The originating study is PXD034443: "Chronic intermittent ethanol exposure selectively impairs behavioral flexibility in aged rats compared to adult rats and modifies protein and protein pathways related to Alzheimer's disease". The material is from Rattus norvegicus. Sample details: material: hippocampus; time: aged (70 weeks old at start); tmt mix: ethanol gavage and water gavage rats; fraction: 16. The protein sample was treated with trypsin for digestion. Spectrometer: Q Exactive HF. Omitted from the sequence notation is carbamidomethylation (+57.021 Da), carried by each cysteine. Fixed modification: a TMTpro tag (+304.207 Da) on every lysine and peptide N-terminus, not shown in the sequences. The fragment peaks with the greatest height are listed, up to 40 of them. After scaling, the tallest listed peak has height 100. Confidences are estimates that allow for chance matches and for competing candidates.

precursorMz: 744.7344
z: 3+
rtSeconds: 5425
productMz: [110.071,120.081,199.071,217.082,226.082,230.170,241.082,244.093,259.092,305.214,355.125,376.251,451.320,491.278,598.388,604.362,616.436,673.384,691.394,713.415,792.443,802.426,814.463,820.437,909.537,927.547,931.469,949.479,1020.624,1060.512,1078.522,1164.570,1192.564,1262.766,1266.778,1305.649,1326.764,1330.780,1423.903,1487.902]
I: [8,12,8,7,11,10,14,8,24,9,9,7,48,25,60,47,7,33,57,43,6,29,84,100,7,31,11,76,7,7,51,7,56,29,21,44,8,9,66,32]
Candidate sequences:
#1 ADLSEEENLLTDFK, firm
PTMs: only the fixed ones | Theoretical neutral mass: 2231.1818 Da | Bond coverage: 13 of 13 | Taxon: Rattus norvegicus | Neutral mass: 2231.181 Da | Peptide ends: one end was not made by the enzyme
Peaks accounted for: {"y1": 451.320, "y2": 598.388, "y3": 713.415, "y4": 814.463, "y5": 927.547, "b1": 376.251, "b2": 491.278, "b3": 604.362, "b4": 691.394, "b5": 820.437, "b6": 949.479, "b7": 1078.522, "b8": 1192.564, "b9": 1305.649, "y5-H2O": 909.537, "b4-H2O": 673.384, "b5-H2O": 802.426, "b6-H2O": 931.469, "b7-H2O": 1060.512, "a5": 792.443, "a8": 1164.570, "internal SE-H2O": 199.071, "internal SE": 217.082, "internal EN-H2O": 226.082, "internal EE-H2O": 241.082, "internal EN": 244.093, "internal EE": 259.092, "immonium F": 120.081, "intact tag": 305.214}